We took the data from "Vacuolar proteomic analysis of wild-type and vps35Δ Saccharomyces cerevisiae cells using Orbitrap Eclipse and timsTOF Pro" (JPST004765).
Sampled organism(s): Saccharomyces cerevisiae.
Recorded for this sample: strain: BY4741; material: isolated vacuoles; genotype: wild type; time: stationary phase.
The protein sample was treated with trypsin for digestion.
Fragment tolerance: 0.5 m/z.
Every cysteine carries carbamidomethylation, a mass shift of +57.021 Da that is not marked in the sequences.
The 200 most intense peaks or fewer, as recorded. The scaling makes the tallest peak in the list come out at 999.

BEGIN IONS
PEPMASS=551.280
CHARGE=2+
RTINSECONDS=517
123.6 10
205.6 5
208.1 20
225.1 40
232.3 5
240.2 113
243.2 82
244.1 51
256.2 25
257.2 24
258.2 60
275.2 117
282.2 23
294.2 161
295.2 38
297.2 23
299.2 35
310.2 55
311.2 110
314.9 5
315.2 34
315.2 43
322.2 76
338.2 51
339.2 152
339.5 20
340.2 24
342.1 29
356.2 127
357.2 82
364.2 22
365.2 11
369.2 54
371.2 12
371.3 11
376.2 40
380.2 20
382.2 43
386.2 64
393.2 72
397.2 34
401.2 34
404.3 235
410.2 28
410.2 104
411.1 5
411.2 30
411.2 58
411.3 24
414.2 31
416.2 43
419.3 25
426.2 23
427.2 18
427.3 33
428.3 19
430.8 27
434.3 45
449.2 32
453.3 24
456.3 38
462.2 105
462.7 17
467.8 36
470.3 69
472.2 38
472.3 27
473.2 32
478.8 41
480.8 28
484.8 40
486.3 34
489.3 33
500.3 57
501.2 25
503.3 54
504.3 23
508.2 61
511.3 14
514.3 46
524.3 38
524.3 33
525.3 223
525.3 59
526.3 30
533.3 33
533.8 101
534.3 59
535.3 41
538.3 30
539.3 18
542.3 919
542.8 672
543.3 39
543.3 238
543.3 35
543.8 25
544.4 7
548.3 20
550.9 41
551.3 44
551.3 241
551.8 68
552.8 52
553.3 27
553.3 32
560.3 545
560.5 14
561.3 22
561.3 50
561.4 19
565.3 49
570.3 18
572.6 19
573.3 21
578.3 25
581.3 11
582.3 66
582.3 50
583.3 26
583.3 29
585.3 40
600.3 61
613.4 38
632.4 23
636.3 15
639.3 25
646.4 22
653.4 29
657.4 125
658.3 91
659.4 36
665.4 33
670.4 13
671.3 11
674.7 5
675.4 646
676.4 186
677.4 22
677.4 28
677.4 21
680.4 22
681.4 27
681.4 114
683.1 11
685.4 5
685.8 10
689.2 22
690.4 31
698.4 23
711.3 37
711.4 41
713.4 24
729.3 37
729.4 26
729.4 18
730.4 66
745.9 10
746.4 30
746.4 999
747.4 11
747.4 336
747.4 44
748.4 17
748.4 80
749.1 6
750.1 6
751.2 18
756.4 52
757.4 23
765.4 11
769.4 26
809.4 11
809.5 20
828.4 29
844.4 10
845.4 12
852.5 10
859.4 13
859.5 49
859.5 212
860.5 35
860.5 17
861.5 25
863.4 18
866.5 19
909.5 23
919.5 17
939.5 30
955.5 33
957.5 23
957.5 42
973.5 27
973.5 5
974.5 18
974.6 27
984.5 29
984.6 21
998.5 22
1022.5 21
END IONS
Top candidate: QNIADGVEQK - secure, 99%
Mods: none; Molecular formula: C45H76N14O18; Share of listed intensity explained: 35%; Bonds covered: 8 of 9; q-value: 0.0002; Protein: Protein ZEO1 (ZEO1, Q08245); Residues: 60-69; Peptide ends: one end was not made by the enzyme; Order taken from the database: Q9-K10
Peak annotations:
| m/z | ion |
|---|---|
| 225.1 | b2-H2O+ |
| 243.2 | b2+ |
| 275.2 | y2+ |
| 339.2 | b3-NH3+ |
| 356.2 | b3+ |
| 386.2 | y3-H2O+ |
| 404.3 | y3+ |
| 410.2 | b4-NH3+ |
| 411.1 | b4-NH3+ 13C |
| 427.3 | b4+ |
| 503.3 | y4+ |
| 504.3 | y4+ 13C |
| 524.3 | b5-H2O+ |
| 525.3 | b5-NH3+ |
| 560.3 | y5+ |
| 582.3 | b6-NH3+ |
| 657.4 | y6-H2O+ |
| 675.4 | y6+ |
| 676.4 | y6+ 13C |
| 680.4 | b7-H2O+ |
| 681.4 | b7-NH3+ |
| 698.4 | b7+ |
| 746.4 | y7+ |
| 747.4 | y7+ 13C |
| 859.5 | y8+ |
| 860.5 | y8+ 13C |
| 973.5 | y9+ |